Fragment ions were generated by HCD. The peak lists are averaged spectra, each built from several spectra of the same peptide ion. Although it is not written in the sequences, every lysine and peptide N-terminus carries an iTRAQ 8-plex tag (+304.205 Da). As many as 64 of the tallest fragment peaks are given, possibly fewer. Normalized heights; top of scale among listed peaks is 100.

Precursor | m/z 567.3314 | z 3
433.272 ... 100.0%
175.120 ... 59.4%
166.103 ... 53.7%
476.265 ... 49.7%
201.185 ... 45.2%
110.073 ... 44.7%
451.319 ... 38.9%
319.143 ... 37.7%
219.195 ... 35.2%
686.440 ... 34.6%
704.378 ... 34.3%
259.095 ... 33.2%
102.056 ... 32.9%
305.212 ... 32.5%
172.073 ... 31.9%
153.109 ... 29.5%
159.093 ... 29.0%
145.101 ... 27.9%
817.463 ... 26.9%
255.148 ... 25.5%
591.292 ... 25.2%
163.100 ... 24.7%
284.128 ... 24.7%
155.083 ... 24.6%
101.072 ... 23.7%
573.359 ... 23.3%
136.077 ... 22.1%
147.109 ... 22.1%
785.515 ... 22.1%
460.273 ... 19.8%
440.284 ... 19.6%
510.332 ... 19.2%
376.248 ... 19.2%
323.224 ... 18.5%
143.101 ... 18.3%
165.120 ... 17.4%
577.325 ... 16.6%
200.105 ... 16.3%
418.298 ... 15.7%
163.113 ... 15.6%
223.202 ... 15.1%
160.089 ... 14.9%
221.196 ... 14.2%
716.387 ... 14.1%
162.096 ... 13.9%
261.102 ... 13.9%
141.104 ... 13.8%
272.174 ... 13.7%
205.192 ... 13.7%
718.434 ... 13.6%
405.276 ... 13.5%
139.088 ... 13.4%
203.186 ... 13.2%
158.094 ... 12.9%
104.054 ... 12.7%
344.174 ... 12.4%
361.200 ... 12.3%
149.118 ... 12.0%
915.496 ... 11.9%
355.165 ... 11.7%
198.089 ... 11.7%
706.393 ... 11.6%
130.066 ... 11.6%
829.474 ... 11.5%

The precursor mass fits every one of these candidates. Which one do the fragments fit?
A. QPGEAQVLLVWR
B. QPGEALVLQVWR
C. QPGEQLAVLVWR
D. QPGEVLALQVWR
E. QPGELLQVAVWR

A = QPGEAQVLLVWR. Per candidate, the matched b and y ions number 9 for A, 5 for B, 6 for C, 5 for D and 6 for E.

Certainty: very high, 99%
Labelled peaks: 101.072 (immonium Q), 102.056 (immonium E), 158.094 (y1-NH3), 159.093 (immonium W), 175.120 (y1), 284.128 (int. PGE), 305.212 (cleaved tag), 344.174 (y2-NH3), 355.165 (int. PGEA), 361.200 (y2), 405.276 (a1), 433.272 (b1), 460.273 (y3), 573.359 (y4), 577.325 (y10-NH3++), 686.440 (y5), 716.387 (b4), 785.515 (y6), 915.496 (b6)